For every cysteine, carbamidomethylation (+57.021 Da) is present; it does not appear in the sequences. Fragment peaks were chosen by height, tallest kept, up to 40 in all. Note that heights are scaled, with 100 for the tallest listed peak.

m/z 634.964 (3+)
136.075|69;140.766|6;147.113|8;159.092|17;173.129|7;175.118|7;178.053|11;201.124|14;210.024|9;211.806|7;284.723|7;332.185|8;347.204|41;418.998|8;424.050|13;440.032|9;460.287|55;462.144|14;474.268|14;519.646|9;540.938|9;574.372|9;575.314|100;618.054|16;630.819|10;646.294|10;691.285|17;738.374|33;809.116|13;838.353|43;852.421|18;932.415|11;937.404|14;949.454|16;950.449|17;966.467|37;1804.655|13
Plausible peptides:
- KTCDWFVNNYDIART 99%
Modified residues: only the fixed ones
Explained intensity: 61%
Order taken from the database: K1-W5, A13-T15
Identified fragments: 136.08 immonium Y; 159.09 immonium W; 347.20 y3; 460.29 y4; 462.14 int CDW; 575.31 y5; 691.29 b5; 738.37 y6; 838.35 b6; 852.42 y7; 966.47 y8

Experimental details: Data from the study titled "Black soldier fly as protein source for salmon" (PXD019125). The sample is from Salmo salar. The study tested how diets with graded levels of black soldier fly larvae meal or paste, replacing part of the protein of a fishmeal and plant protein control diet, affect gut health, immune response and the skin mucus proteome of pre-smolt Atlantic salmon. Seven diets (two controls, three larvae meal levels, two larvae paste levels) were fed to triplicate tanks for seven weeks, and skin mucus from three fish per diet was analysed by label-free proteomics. Enzymatic digestion was performed using trypsin. Fragment spectra were generated by HCD and measured on Q Exactive.